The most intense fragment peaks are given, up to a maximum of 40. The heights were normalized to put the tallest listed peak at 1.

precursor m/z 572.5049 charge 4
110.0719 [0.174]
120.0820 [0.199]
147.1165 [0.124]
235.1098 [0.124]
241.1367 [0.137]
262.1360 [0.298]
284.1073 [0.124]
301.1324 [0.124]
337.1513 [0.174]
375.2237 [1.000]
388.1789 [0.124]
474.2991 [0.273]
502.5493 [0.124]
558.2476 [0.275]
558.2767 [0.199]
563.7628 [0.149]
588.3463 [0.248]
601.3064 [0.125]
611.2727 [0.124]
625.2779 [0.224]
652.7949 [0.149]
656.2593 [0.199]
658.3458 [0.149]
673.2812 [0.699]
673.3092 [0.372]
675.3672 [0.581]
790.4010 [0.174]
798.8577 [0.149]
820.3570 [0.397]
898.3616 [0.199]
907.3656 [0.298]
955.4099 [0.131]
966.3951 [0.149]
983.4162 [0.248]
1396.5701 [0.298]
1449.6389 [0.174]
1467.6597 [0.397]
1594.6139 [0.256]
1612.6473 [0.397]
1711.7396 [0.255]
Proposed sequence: TREGNDFYHEM[Oxidation]TDSNVIDK
Confidence in the match: 99%
Other contenders: -
Precursor mass error: +2.0 ppm | Bonds covered: 13 of 18 | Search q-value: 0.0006 | Protein's organism: Escherichia coli | Order taken from the database: T1-N5, H9-E10
Assignments:
- immonium H, 110.0719
- immonium F, 120.0820
- y1, 147.1165
- y2, 262.1360
- int. YH, 301.1324
- b6²⁺, 337.1513
- y3, 375.2237
- y4, 474.2991
- b5, 558.2767
- y5, 588.3463
- b10²⁺, 625.2779
- y11²⁺, 652.7949
- b6-NH3, 656.2593
- y6-NH3, 658.3458
- b6, 673.2812
- y6, 675.3672
- y7, 790.4010
- y13-H2O²⁺, 798.8577
- b7, 820.3570
- b15-H2O²⁺, 898.3616
- b15²⁺, 907.3656
- b8-NH3, 966.3951
- b8, 983.4162
- b11, 1396.5701
- y12-H2O, 1449.6389
- y12, 1467.6597
- b13-H2O, 1594.6139
- b13, 1612.6473
- y14-H2O, 1711.7396

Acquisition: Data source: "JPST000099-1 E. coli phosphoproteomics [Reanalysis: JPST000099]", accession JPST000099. The biological source of the sample is Escherichia coli. Recorded for this sample: extract: phosphopeptide enrichment. Peptides were produced with trypsin as the protease. Which instrument? TripleTOF 5600.